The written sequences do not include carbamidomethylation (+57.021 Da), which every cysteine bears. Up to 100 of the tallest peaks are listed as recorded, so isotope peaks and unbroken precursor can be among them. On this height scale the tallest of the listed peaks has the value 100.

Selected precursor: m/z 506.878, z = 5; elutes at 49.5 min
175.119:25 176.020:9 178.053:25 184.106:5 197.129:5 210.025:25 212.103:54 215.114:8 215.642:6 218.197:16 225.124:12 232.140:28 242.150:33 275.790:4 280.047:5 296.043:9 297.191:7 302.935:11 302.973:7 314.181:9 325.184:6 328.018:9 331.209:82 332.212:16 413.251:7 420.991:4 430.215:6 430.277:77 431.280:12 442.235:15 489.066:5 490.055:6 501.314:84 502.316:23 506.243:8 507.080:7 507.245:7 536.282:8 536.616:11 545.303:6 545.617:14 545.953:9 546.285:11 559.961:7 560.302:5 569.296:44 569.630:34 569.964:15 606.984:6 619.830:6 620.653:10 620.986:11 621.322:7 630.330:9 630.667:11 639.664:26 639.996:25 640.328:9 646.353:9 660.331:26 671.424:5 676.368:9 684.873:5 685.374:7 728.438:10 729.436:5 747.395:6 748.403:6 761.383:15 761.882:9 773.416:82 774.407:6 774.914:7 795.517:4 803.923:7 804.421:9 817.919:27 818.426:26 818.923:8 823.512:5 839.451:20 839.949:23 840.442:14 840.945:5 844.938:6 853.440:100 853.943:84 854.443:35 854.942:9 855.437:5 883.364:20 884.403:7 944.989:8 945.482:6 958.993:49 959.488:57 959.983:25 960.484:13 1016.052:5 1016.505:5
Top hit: SAGHGRDSDKRPSLGLAPGGLAVVGR [90%]
Modified residues: none
Chemical formula: C106H180N38O34
Theoretical neutral mass: 2529.3524 Da
Protein: Protein Wiz (WIZ, O95785)
Order not fixed by the main ion series: S1-D9, K10-G15
Assigned peaks:
ion	m/z
y1	175.119
PGG internal	212.103
y2-NH3	215.114
y4++	215.642
y2	232.140
GLA internal	242.150
y3-NH3	314.181
PGGL internal	325.184
y3	331.209
y3 13C	332.212
y9++	413.251
y4	430.277
y4 13C	431.280
y5	501.314
y5 13C	502.316
b16+++	545.617
b16+++ 13C	545.953
b16+++ 13C2	546.285
b17+++	569.296
b17+++ 13C	569.630
b17+++ 13C2	569.964
b19+++	620.653
b19+++ 13C	620.986
b19+++ 13C2	621.322
b20+++	639.664
b20+++ 13C	639.996
b20+++ 13C2	640.328
y7	671.424
y8	728.438
y8 13C	729.436
b15++	761.383
b15++ 13C	761.882
b16++	817.919
b16++ 13C	818.426
b16++ 13C2	818.923
b17++	853.440
b17++ 13C	853.943
b17++ 13C2	854.443
b17++ 13C3	854.942
b9	883.364
b20++	958.993
b20++ 13C	959.488
b20++ 13C2	959.983
b20++ 13C3	960.484

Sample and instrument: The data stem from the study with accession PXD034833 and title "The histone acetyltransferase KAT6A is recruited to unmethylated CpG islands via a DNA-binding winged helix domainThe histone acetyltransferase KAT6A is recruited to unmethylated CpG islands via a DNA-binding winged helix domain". The sample material stems from Homo sapiens. Experimental condition: strain: HEK293; material: cells; extract: FLAG immunoprecipitation. Proteins were proteolysed with trypsin. Instrument: Q Exactive HF (fragmentation by HCD).